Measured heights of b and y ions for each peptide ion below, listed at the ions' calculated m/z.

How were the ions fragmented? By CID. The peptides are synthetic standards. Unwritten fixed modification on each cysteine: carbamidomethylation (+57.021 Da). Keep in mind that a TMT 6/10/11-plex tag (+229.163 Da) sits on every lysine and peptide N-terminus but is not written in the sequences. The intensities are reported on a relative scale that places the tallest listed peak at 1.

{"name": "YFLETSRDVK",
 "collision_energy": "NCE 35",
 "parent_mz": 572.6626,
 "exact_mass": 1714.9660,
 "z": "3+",
 "peakList": {"188.642": [0.01, "y1^2+"], "373.740": [0.02, "y4^2+"], "376.276": [0.25, "y1"], "393.234": [0.08, "b1"], "417.256": [0.03, "y5^2+"], "467.780": [1.00, "y6^2+"], "475.344": [0.31, "y2"], "532.301": [0.02, "y7^2+"], "540.302": [0.12, "b2"], "563.808": [0.12, "b7^2+"], "588.843": [0.05, "y8^2+"], "590.371": [0.21, "y3"], "621.322": [0.37, "b8^2+"], "653.386": [0.16, "b3"], "662.377": [0.23, "y9^2+"], "670.856": [0.04, "b9^2+"], "782.429": [0.83, "b4"], "883.476": [0.05, "b5"], "970.508": [0.03, "b6"]}}

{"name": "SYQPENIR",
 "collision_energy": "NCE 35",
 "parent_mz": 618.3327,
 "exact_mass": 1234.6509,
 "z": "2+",
 "peakList": {"175.119": [0.06, "y1"], "288.203": [0.04, "y2"], "314.674": [0.02, "y5^2+"], "317.202": [0.14, "b1"], "402.246": [0.37, "y3"], "460.235": [0.03, "y7^2+"], "480.266": [0.18, "b2"], "531.289": [0.11, "y4"], "608.324": [1.00, "b3"], "628.341": [0.30, "y5"], "705.377": [0.02, "b4"], "756.400": [0.10, "y6"], "834.419": [0.44, "b5"], "919.463": [0.24, "y7"], "948.462": [0.33, "b6"], "1061.547": [0.26, "b7"]}}

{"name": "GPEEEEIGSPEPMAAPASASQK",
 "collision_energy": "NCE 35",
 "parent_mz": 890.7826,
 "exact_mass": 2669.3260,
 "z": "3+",
 "peakList": {"376.276": [0.13, "y1"], "459.266": [0.24, "y7^2+"], "494.785": [0.04, "y8^2+"], "504.334": [0.05, "y2"], "513.287": [0.03, "b3"], "530.303": [0.03, "y9^2+"], "591.366": [0.19, "y3"], "642.330": [0.04, "b4"], "644.350": [0.40, "y11^2+"], "662.403": [0.13, "y4"], "708.871": [0.03, "y12^2+"], "749.435": [0.12, "y5"], "757.398": [0.38, "y13^2+"], "771.372": [0.05, "b5"], "800.914": [0.06, "y14^2+"], "820.473": [0.04, "y6"], "829.424": [0.24, "y15^2+"], "900.415": [0.09, "b6"], "917.525": [1.00, "y7"], "988.562": [0.18, "y8"], "1013.499": [0.29, "b7"], "1059.600": [0.08, "y9"], "1070.520": [0.07, "b8"], "1157.552": [0.31, "b9"], "1190.640": [0.01, "y10"], "1287.693": [0.07, "y11"], "1383.648": [0.20, "b11"], "1416.735": [0.01, "y12"], "1513.788": [0.03, "y13"], "1682.778": [0.02, "b14"], "1753.815": [0.11, "b15"]}}

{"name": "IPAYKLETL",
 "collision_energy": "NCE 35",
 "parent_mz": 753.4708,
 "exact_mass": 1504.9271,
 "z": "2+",
 "peakList": {"343.254": [0.30, "b1"], "511.344": [0.01, "b3"], "516.336": [0.05, "b5^2+"], "572.878": [0.05, "b6^2+"], "582.347": [0.07, "y8^2+"], "637.400": [0.25, "b7^2+"], "674.407": [0.03, "b4"], "687.924": [0.23, "b8^2+"], "832.534": [0.03, "y5"], "995.597": [0.04, "y6"], "1066.635": [0.02, "y7"], "1163.687": [1.00, "y8"]}}

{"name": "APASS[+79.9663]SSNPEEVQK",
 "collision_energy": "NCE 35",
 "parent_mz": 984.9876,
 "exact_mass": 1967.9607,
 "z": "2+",
 "peakList": {"301.207": [0.27, "b1"], "376.276": [0.41, "y1"], "398.260": [0.03, "b2"], "469.297": [0.18, "b3"], "504.334": [0.21, "y2"], "536.795": [0.01, "y7^2+"], "556.329": [0.10, "b4"], "603.403": [0.34, "y3"], "707.327": [0.06, "y10^2+"], "723.328": [0.05, "b5"], "732.445": [0.22, "y4"], "750.843": [0.02, "y11^2+"], "786.361": [0.16, "y12^2+"], "810.360": [0.06, "b6"], "834.888": [0.29, "y13^2+"], "861.488": [0.07, "y5"], "897.392": [0.13, "b7"], "958.541": [1.00, "y6"], "1011.435": [0.21, "b8"], "1072.584": [0.21, "y7"], "1108.487": [0.02, "b9"], "1159.616": [0.12, "y8"], "1237.530": [0.06, "b10"], "1246.648": [0.48, "y9"], "1366.573": [0.10, "b11"], "1413.646": [0.06, "y10"], "1465.641": [0.10, "b12"], "1500.678": [0.07, "y11"], "1571.715": [0.24, "y12"], "1593.699": [0.12, "b13"], "1668.768": [0.33, "y13"]}}

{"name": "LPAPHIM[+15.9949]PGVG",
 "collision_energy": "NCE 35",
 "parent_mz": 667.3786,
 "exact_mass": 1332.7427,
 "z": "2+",
 "peakList": {"329.182": [0.30, "y4"], "343.254": [0.13, "b1"], "373.232": [0.15, "b5^2+"], "412.210": [0.05, "y8^2+"], "429.774": [0.15, "b6^2+"], "440.307": [0.01, "b2"], "476.217": [0.09, "y5"], "496.255": [0.01, "y10^2+"], "503.291": [0.66, "b7^2+"], "511.344": [0.14, "b3"], "551.818": [0.02, "b8^2+"], "580.328": [0.24, "b9^2+"], "589.301": [0.03, "y6"], "608.397": [0.03, "b4"], "629.863": [1.00, "b10^2+"], "745.456": [0.17, "b5"], "823.413": [0.06, "y8"], "858.540": [0.25, "b6"], "991.503": [0.12, "y10"], "1005.575": [0.37, "b7"], "1159.650": [0.01, "b9"]}}

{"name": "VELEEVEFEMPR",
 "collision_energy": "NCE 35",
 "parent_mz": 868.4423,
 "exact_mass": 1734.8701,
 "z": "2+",
 "peakList": {"272.172": [0.06, "y2"], "329.239": [0.20, "b1"], "403.212": [0.46, "y3"], "404.687": [0.06, "y6^2+"], "458.281": [0.55, "b2"], "532.255": [0.06, "y4"], "571.365": [0.26, "b3"], "679.323": [0.86, "y5"], "700.408": [0.52, "b4"], "808.366": [0.23, "y6"], "829.450": [0.82, "b5"], "907.434": [0.46, "y7"], "928.519": [0.46, "b6"], "1036.477": [0.37, "y8"], "1057.562": [1.00, "b7"], "1165.519": [0.40, "y9"], "1204.630": [0.22, "b8"], "1278.604": [0.53, "y10"], "1333.672": [0.66, "b9"], "1407.646": [0.55, "y11"], "1464.713": [0.23, "b10"], "1561.766": [0.06, "b11"]}}

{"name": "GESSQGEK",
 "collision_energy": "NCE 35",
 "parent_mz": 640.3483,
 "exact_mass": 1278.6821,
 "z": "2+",
 "peakList": {"287.192": [0.12, "b1"], "376.276": [0.87, "y1"], "389.219": [0.06, "y5^2+"], "416.234": [0.63, "b2"], "497.256": [0.03, "y7^2+"], "503.266": [0.22, "b3"], "505.318": [0.20, "y2"], "562.340": [1.00, "y3"], "590.298": [0.24, "b4"], "690.398": [0.33, "y4"], "718.357": [0.34, "b5"], "775.378": [0.16, "b6"], "777.430": [0.31, "y5"], "864.462": [0.73, "y6"], "904.421": [0.65, "b7"], "993.505": [0.09, "y7"]}}

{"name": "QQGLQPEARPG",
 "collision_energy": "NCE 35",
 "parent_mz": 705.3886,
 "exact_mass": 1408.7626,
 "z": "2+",
 "peakList": {"329.193": [0.02, "y3"], "358.229": [0.14, "b1"], "400.230": [0.55, "y4"], "486.287": [0.11, "b2"], "529.273": [0.02, "y5"], "543.309": [0.07, "b3"], "619.346": [1.00, "b9^2+"], "626.326": [0.28, "y6"], "656.393": [0.17, "b4"], "667.873": [0.02, "b10^2+"], "754.384": [0.06, "y7"], "784.451": [0.59, "b5"], "867.468": [0.03, "y8"], "881.504": [0.01, "b6"], "924.490": [0.13, "y9"], "1010.547": [0.51, "b7"], "1052.548": [0.16, "y10"], "1081.584": [0.06, "b8"], "1237.685": [0.01, "b9"]}}

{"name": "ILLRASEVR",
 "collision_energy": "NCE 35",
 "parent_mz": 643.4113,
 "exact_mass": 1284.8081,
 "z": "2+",
 "peakList": {"274.187": [0.60, "y2"], "343.254": [0.03, "b1"], "456.338": [0.02, "b2"], "472.288": [0.01, "y8^2+"], "490.262": [0.02, "y4"], "506.821": [0.06, "b7^2+"], "556.355": [0.07, "b8^2+"], "561.299": [0.06, "y5"], "569.422": [0.03, "b3"], "725.523": [0.03, "b4"], "883.593": [0.04, "b6"], "943.568": [0.02, "y8"], "1012.635": [1.00, "b7"], "1111.704": [0.14, "b8"]}}